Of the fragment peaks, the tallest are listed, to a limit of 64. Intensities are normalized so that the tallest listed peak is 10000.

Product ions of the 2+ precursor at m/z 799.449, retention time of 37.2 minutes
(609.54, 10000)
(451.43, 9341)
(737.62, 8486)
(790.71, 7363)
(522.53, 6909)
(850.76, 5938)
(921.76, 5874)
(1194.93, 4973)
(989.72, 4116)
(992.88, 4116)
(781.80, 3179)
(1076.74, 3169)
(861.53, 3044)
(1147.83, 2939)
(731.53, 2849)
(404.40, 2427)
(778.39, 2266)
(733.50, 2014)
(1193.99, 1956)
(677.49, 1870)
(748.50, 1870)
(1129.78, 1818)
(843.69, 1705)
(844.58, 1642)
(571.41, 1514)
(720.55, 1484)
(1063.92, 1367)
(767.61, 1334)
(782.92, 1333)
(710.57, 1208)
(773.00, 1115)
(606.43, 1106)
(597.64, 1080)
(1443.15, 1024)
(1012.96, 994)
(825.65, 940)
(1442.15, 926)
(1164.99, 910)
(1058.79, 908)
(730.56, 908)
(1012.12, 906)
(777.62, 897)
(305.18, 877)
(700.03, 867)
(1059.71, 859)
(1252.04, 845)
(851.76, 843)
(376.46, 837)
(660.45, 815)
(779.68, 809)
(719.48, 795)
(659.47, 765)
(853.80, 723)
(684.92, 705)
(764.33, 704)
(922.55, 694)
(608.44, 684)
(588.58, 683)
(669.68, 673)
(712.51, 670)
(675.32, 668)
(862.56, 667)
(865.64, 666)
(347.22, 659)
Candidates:
#1 QAFSTAAALQSAK[TMTpro]: firm, 99%
Modifications: a TMTpro tag on K13 | Molecular formula: C64[13C]7H117N17[15N]2O22 | Monoisotopic mass: 1596.8796 Da | Bonds covered: 11 of 12 | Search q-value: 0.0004 | Protein: TBC1 domain family member 4 (TBC1D4, O60343) | Location: 435-447 | Protein's organism: Homo sapiens | Precursor neutral mass: 1596.883 Da
Fragment ions:
m/z 347.22: b3
m/z 451.43: y1
m/z 522.53: y2
m/z 588.58: b6-H2O
m/z 606.43: b6
m/z 609.54: y3
m/z 659.47: b7-H2O
m/z 660.45: b7-NH3
m/z 677.49: b7
m/z 700.03: y11++
m/z 719.48: y4-H2O
m/z 720.55: y4-NH3 or a8
m/z 730.56: b8-H2O
m/z 731.53: b8-NH3
m/z 737.62: y4
m/z 748.50: b8
m/z 790.71: precursor-H2O++
m/z 843.69: b9-H2O
m/z 850.76: y5
m/z 851.76: y5 M+1
m/z 861.53: b9
m/z 862.56: b9 M+1
m/z 921.76: y6
m/z 989.72: b10
m/z 992.88: y7
m/z 1063.92: y8
m/z 1076.74: b11
m/z 1129.78: b12-H2O
m/z 1147.83: b12 or y9-NH3
m/z 1164.99: y9

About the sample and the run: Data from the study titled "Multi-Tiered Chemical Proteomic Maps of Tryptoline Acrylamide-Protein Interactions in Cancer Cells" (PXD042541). The sample was taken from Homo sapiens. Conditions of this sample: strain: Ramos; material: cells. The peptides result from digestion with trypsin. Fragmentation | CID. The fragment scans are low resolution (about ±0.5 m/z).